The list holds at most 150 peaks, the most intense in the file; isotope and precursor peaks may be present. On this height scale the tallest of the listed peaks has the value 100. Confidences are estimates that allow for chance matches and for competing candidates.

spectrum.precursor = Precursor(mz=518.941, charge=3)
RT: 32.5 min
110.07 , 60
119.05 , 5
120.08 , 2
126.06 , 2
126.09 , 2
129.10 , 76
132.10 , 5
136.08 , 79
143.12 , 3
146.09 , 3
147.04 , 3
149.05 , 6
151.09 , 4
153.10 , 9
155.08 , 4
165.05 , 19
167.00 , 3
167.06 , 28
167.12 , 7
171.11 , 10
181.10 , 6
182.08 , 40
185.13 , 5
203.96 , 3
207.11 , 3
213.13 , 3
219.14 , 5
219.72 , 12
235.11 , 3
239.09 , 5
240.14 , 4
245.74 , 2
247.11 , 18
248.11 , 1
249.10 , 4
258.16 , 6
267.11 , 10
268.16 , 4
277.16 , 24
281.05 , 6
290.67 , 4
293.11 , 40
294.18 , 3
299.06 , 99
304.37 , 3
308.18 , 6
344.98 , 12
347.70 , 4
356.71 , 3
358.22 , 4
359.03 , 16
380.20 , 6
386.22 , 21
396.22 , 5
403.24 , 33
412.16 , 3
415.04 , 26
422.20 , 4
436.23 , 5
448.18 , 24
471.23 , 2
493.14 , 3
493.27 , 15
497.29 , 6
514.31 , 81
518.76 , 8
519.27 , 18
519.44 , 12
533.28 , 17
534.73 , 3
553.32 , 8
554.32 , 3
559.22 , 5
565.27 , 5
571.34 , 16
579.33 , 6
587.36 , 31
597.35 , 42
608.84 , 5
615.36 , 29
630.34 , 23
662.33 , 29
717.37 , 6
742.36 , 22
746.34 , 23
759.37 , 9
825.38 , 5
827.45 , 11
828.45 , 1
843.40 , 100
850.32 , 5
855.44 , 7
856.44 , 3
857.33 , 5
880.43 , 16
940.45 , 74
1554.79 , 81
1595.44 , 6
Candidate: RTQKTPPGLQHEY
P(correct): 99%
Modifications: none
Formula: C68H107N21O21
Backbone bonds with an ion: 8 of 12
Organism: Homo sapiens
Observed mass: 1553.801 Da
Residues whose order the peaks leave open: R1-T2, G8-Q10, H11-E12
Marked peaks: 110.07 (immonium H) | 136.08 (immonium Y) | 143.12 (int(GL-CO)) | 155.08 (int(PG)) | 171.11 (int(GL)) | 182.08 (y(1)) | 249.10 (int(HE-H2O)) | 258.16 (b(2)) | 267.11 (int(HE)) | 293.11 (y(2)-H2O) | 308.18 (b(5) 2+) | 347.70 (b(6)-H2O 2+) | 356.71 (b(6) 2+) | 358.22 (a(3)) | 386.22 (b(3)) | 396.22 (int(PGLQ)) | 422.20 (y(7) 2+) | 436.23 (int(GLQH)) | 448.18 (y(3)) | 493.27 (int(PPGLQ)) | 497.29 (b(4)-NH3) | 514.31 (b(4)) | 533.28 (int(PGLQH)) | 554.32 (b(10) 2+) | 559.22 (y(4)-NH3) | 587.36 (a(5)) | 597.35 (b(5)-H2O) | 615.36 (b(5)) | 630.34 (int(PPGLQH)) | 662.33 (int(PGLQHE)) | 746.34 (y(6)) | 825.38 (y(7)-H2O) | 843.40 (y(7)) | 940.45 (y(8)) | 1554.79 (precursor)

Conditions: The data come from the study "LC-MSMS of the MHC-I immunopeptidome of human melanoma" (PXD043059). The sample was taken from Homo sapiens. Sample conditions: extract: MHC class I immunoprecipitated peptides. Sample preparation did not include digestion with a protease. Which instrument? orbitrap.